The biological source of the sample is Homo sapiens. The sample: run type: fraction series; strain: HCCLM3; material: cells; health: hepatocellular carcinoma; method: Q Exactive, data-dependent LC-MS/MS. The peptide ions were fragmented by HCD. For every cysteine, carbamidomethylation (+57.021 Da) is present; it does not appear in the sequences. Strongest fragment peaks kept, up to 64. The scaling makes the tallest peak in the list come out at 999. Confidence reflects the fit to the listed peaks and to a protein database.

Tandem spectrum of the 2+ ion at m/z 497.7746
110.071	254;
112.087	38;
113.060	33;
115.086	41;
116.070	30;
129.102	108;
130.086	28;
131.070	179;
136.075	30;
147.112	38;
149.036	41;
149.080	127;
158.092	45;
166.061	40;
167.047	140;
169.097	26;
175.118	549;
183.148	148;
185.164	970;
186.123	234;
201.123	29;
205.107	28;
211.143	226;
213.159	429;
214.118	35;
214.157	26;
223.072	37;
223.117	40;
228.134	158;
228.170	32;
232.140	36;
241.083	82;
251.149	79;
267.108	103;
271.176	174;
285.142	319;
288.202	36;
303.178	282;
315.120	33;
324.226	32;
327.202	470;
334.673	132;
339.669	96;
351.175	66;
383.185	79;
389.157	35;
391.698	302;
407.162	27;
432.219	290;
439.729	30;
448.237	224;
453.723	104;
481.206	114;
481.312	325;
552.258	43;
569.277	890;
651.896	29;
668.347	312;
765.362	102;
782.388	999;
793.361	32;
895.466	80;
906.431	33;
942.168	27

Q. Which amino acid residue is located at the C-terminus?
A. Arginine, written R.

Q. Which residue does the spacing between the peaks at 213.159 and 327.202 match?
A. The spacing comes out at 114.043. That corresponds to asparagine (N), residue mass 114.043.

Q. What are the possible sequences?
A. VINVHEAGR, very high

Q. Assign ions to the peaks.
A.
m/z 110.07: Imm-H
m/z 112.09: Imm-R-NH3
m/z 158.09: y1-NH3
m/z 175.12: y1
m/z 185.16: a2
m/z 186.12: internal-NV-CO
m/z 213.16: b2
m/z 214.12: internal-NV
m/z 228.13: internal-IN
m/z 232.14: y2
m/z 267.11: internal-HE
m/z 285.14: y5²⁺
m/z 303.18: y3
m/z 327.20: b3
m/z 334.67: y6²⁺
m/z 351.18: internal-NVH
m/z 383.19: y7-NH3²⁺
m/z 391.70: y7²⁺
m/z 432.22: y4
m/z 439.73: y8-NH3²⁺
m/z 448.24: y8²⁺
m/z 569.28: y5
m/z 668.35: y6
m/z 765.36: y7-NH3
m/z 782.39: y7
m/z 895.47: y8

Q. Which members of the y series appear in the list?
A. y1, y2, y3, y4, y5, y6, y7 and y8.